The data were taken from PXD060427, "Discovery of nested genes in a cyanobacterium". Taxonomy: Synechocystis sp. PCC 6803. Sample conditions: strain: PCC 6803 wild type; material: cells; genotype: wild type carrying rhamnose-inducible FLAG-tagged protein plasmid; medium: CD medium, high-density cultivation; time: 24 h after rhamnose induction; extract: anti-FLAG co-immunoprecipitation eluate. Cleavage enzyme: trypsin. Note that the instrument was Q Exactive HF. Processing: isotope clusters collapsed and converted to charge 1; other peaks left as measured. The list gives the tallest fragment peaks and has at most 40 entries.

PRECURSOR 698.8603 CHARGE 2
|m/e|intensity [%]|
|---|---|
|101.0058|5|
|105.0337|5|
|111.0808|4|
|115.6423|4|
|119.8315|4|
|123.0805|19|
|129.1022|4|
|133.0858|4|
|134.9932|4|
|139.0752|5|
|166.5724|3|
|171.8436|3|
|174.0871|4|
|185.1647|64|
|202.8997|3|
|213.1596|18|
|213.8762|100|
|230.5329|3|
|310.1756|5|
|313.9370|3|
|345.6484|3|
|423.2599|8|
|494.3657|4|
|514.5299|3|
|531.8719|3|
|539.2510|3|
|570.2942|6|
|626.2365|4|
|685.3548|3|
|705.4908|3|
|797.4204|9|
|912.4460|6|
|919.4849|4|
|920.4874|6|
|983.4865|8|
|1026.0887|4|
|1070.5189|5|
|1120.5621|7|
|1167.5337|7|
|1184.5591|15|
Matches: {"LVNSADNLM[Oxidation]IYK": "high, 99%"}
Modified residues: oxidation on M9; Chemical formula: C61H101N15O20S; Calculated monoisotopic mass: 1395.7068 Da; Precursor mass error: -0.5 ppm; Matched intensity: 44%; Bond coverage: 8 of 11; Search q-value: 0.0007; From protein: Glutamine synthetase (glnA, P77961); Protein positions: 231-242; Precursor neutral mass: 1395.706 Da; Order taken from the database: L1-V2, N7-L8, Y11-K12
Ion assignments: 129.1022 (y1-H2O+); 185.1647 (a2+); 213.1596 (b2+); 310.1756 (y2+); 423.2599 (y3+); 570.2942 (y4+); 797.4204 (y6+); 912.4460 (y7+); 919.4849 (y8-CH4SO+); 983.4865 (y8+); 1070.5189 (y9+); 1120.5621 (y10-CH4SO+); 1167.5337 (y10-NH3+); 1184.5591 (y10+)